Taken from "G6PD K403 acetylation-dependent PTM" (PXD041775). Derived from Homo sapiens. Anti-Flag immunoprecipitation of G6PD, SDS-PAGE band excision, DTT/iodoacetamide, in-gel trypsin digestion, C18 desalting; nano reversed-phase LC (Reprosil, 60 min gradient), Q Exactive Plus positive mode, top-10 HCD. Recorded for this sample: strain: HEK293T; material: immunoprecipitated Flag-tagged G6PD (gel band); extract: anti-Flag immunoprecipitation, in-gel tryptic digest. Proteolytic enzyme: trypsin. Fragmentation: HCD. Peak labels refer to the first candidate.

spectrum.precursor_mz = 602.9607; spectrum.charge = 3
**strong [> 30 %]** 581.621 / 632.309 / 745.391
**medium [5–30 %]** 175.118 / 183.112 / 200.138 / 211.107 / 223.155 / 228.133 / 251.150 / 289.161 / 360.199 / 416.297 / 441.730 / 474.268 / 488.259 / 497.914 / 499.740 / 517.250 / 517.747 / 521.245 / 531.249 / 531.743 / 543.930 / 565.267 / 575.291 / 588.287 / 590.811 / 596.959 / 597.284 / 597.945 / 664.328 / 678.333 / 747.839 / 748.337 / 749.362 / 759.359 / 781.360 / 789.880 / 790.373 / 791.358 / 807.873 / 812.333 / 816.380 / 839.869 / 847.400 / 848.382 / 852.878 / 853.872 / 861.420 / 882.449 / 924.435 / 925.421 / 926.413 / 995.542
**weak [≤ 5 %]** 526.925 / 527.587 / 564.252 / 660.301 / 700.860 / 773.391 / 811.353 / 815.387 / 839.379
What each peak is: 632.309: y6; 745.391: y7; 441.730: y8++; 882.449: y8; 531.743: b9++; 228.133: b2; 925.421: b8; 565.267: y15+++; 597.284: precursor-NH3+++; 175.118: y1; 211.107: b2-NH3; 200.138: a2; 575.291: y5; 790.373: y14++; 812.333: b7; 596.959: precursor-H2O+++; 781.360: y14-H2O++; 664.328: y12++; 847.400: y15++; 748.337: b7-CH4SO; 590.811: y11++; 289.161: y2; 360.199: y3; 223.155: int LH-CO; 861.420: b8-CH4SO; 807.873: b15-H2O++; 995.542: y9; 488.259: y4; 588.287: b10++; 251.150: int LH; 660.301: b12++
Peptide candidates:
* LNS(fo)HM(ox)NALHLGSQANR (prob. 85%)
Chemical formula: C73H119N27O25S; Bond coverage: 13 of 15; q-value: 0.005; Protein: Glucose-6-phosphate 1-dehydrogenase (G6PD, P11413); Protein positions: 121-136